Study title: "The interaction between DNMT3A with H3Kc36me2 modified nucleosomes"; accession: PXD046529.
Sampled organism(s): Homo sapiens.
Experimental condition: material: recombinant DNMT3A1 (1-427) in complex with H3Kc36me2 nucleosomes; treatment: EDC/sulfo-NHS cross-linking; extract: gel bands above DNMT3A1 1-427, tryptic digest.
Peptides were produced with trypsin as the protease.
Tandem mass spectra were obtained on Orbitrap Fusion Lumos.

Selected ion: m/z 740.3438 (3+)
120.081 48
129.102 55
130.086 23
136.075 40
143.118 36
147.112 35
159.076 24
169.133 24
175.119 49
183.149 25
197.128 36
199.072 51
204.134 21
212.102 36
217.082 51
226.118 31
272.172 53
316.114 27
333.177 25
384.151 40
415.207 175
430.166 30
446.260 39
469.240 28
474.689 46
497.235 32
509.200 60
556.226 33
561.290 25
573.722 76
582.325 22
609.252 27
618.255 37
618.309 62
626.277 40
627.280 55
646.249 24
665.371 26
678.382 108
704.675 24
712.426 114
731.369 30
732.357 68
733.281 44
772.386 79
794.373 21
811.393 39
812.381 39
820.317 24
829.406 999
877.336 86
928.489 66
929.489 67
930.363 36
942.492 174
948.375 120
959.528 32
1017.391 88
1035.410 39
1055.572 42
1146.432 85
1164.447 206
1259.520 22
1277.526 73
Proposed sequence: SPSM[+15.9949]AQDSGASELLPNGDLE[+57.0215]K, more likely than not, 70%; else something else, less likely, 30%
Precursor neutral mass: 2218.010 Da
Ions assigned: y(1)-H2O at 129.102 | y(1)-NH3 at 130.086 | y(1) at 147.112 | internal AS at 159.076 | internal SE-H2O at 199.072 | internal PN at 212.102 | internal SE at 217.082 | y(2) at 333.177 | internal PNGD at 384.151 | y(7)++ at 415.207 | y(3) at 446.260 | internal PNGDL at 497.235 | y(4) at 561.290 | b(6) at 618.255 | y(5) at 618.309 | internal PSM[+15.9949]AQD at 646.249 | y(6) at 732.357 | b(7) at 733.281 | y(7)-H2O at 811.393 | y(7)-NH3 at 812.381 | b(8) at 820.317 | y(7) at 829.406 | b(9) at 877.336 | b(10)-H2O at 930.363 | y(8) at 942.492 | b(10) at 948.375 | b(11)-H2O at 1017.391 | b(11) at 1035.410 | y(9) at 1055.572 | b(12)-H2O at 1146.432 | b(12) at 1164.447 | b(13)-H2O at 1259.520 | b(13) at 1277.526